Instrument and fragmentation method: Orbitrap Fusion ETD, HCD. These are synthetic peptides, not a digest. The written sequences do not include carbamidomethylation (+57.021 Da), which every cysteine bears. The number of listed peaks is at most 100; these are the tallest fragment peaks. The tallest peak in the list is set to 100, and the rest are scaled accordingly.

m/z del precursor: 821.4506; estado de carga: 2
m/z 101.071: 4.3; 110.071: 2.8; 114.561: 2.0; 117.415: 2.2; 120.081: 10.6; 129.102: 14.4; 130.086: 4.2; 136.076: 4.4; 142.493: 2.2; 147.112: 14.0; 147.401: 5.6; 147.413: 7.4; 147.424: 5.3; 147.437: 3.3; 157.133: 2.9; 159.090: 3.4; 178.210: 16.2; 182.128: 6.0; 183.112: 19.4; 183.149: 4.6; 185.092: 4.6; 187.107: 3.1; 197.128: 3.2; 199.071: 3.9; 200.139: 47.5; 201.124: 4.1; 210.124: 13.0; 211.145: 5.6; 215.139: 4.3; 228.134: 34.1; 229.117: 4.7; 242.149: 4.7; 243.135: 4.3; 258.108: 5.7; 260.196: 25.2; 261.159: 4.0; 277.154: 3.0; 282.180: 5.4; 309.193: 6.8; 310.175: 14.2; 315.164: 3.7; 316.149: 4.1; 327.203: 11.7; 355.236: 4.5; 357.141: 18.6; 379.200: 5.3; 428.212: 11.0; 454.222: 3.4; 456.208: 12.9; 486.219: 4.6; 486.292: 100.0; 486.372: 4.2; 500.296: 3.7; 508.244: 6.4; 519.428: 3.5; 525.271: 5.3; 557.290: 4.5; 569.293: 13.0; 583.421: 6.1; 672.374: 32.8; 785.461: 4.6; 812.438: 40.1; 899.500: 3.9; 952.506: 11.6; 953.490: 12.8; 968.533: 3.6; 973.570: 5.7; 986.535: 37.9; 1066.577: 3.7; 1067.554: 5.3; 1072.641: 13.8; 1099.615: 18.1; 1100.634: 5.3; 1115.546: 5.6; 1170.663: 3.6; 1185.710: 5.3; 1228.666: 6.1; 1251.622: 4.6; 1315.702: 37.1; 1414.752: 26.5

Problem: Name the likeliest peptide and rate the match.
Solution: QVVSELSNIWPELK
Match probability: 99%

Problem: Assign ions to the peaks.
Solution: 147.112 y(1), 260.196 y(2), 486.292 y(4), 672.374 y(5), 785.461 y(6), 899.500 y(7), 986.535 y(8), 1099.615 y(9), 1228.666 y(10), 1315.702 y(11), 1414.752 y(12), 228.134 b(2), 327.203 b(3), 129.102 y(1)-H2O, 130.086 y(1)-NH3, 968.533 y(8)-H2O, 210.124 b(2)-H2O, 309.193 b(3)-H2O, 310.175 b(3)-NH3, 525.271 b(5)-H2O, 952.506 b(9)-H2O, 953.490 b(9)-NH3, 101.071 a(1), 200.139 a(2), 812.438 parent-H2O^2, 183.112 int LS-H2O, 187.107 int VS, 201.124 int LS, 215.139 int EL-CO, 243.135 int EL, 315.164 int LSN, 316.149 int VSE, 159.090 imm W, 1100.634 y(9) 13C

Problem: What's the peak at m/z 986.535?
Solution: At m/z 986.535: y(8), corresponding to the last 8 residues (SNIWPELK), charge 1+.

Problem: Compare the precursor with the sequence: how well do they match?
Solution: Calculation gives m/z 821.4460, hence an error of +5.6 ppm.